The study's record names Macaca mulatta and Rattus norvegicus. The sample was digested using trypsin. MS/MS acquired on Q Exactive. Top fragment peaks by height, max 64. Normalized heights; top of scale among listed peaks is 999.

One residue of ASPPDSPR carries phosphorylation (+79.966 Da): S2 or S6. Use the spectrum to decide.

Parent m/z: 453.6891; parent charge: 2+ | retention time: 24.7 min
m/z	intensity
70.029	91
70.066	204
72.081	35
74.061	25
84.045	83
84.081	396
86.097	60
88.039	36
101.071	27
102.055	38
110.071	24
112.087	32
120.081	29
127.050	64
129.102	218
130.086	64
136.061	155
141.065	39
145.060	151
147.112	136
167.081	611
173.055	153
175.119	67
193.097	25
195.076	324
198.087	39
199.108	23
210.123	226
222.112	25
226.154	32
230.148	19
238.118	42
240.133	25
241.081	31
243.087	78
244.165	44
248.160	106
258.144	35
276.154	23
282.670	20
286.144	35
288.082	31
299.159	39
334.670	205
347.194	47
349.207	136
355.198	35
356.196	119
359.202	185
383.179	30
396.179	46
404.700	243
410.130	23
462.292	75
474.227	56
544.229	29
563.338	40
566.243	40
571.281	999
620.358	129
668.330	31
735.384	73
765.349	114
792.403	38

Ion evidence (y6++ at 334.670, y3 at 359.202 and y5 at 571.281) fits S2, not S6. The modification resides on S2; written in full, AS[Phospho]PPDSPR.

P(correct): 99%
Annotation:
| m/z | ion |
|---|---|
| 70.07 | Imm-P |
| 88.04 | Imm-D |
| 112.09 | Imm-R-NH3 |
| 141.07 | b2-H3PO4 |
| 175.12 | y1 |
| 238.12 | b3-H3PO4 |
| 286.14 | y5++ |
| 334.67 | y6++ |
| 359.20 | y3 |
| 404.70 | prec-H3PO4++ |
| 474.23 | y4 |
| 571.28 | y5 |
| 668.33 | y6 |
Probably mixed in: DGDGTITTK/2 at m/z 454.22, with y1 147.11, b2 173.06, y2 248.16, b3 288.08, y3 349.21, y4 462.29, y5 563.34, y6 620.36, y7 735.38, y8 792.40